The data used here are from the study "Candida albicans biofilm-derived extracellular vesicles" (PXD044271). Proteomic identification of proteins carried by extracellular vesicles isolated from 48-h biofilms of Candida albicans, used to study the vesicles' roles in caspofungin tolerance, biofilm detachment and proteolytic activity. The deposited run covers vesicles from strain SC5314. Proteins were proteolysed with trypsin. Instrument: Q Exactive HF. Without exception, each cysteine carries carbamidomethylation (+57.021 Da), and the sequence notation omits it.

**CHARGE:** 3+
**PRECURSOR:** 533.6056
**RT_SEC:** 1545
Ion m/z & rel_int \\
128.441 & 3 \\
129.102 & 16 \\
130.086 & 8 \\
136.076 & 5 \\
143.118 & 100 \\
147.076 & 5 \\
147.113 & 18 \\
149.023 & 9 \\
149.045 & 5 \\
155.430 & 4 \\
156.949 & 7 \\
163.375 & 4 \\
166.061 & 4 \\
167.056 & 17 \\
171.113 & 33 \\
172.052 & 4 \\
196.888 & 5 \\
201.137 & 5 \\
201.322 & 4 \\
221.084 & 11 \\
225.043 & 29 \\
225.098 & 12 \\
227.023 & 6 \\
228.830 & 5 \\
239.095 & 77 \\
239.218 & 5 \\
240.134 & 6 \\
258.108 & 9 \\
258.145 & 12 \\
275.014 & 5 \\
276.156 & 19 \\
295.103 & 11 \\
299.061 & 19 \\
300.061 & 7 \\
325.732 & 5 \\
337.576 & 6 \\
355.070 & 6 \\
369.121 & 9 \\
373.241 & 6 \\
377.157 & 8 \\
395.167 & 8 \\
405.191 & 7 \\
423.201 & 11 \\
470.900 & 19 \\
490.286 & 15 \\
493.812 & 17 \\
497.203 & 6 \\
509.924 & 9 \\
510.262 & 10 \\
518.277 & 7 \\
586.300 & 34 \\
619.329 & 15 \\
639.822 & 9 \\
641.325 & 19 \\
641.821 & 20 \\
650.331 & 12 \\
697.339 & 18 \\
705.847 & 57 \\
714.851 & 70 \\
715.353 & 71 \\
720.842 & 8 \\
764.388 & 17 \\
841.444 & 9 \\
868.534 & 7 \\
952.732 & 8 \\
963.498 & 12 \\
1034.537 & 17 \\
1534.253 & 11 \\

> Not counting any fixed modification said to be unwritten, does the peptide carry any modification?
No, none to report.

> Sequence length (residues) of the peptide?
Residues: 14.

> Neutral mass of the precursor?
Evaluating 3 × (m/z − 1.00728) gives 1597.795 Da.

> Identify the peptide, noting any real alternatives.
AVEQHATDKETIEK, probability 0.99

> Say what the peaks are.
129.102 y1-H2O, 130.086 y1-NH3, 143.118 a2, 147.113 y1, 171.113 b2, 258.108 internal EQ, 258.145 y2-H2O, 276.156 y2, 377.157 internal EQH-H2O, 395.167 internal EQH, 490.286 y4, 509.924 y13+++, 510.262 y13+++ isotope, 586.300 y10++, 619.329 y5, 641.325 y11-H2O++, 641.821 y11-NH3++, 650.331 y11++, 705.847 y12-H2O++, 714.851 y12++, 715.353 y12++ isotope, 764.388 y13++, 963.498 y8, 1034.537 y9